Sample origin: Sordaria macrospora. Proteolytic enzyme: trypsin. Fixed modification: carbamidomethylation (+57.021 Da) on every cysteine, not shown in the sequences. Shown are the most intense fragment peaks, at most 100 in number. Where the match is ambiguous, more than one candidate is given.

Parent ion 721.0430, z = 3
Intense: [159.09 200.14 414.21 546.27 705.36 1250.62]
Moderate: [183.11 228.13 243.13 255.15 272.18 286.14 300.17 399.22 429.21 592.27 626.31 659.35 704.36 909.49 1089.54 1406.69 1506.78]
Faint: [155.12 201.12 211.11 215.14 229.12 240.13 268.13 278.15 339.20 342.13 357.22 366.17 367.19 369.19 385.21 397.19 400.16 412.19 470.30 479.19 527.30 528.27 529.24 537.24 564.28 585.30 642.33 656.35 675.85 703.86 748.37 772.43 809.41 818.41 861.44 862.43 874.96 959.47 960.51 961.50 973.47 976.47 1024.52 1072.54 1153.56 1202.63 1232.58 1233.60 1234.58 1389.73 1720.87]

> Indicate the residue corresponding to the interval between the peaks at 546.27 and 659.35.
The match is leucine or isoleucine (L/I): gap 113.08, residue mass 113.08.

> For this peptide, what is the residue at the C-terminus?
Lysine, written K.

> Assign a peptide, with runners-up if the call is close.
NLWLEVGVPEDHIIPGNMK
Confidence: very high, 99%

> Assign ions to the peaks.
- y2, 278.15
- y5, 546.27
- y6, 659.35
- y7, 772.43
- y8, 909.49
- y9, 1024.52
- y10, 1153.56
- y11, 1250.62
- y13, 1406.69
- y13²⁺, 703.86
- b2, 228.13
- b3, 414.21
- b4, 527.30
- y5-NH3, 529.24
- y6-NH3, 642.33
- y11-NH3, 1233.60
- b2-NH3, 211.11
- b3-NH3, 397.19
- a2, 200.14
- internal-EV-CO, 201.12
- internal-LE-CO, 215.14
- internal-EV, 229.12
- internal-LE, 243.13
- internal-EVG-H2O, 268.13
- internal-LW-CO, 272.18
- internal-EVG, 286.14
- internal-LW, 300.17
- internal-PED, 342.13
- internal-DHI, 366.17
- internal-EVGV, 385.21
- internal-LEVG, 399.22
- internal-PGNM, 400.16
- internal-WLE, 429.21
- internal-PEDH, 479.19
- internal-PEDHI, 592.27
- internal-PEDHII, 705.36
- imm. W, 159.09

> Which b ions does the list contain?
b2, b3 and b4.

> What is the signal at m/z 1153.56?
m/z: 1153.56 | Ion: y10 | Description: the last 10 residues (EDHIIPGNMK), charge 1+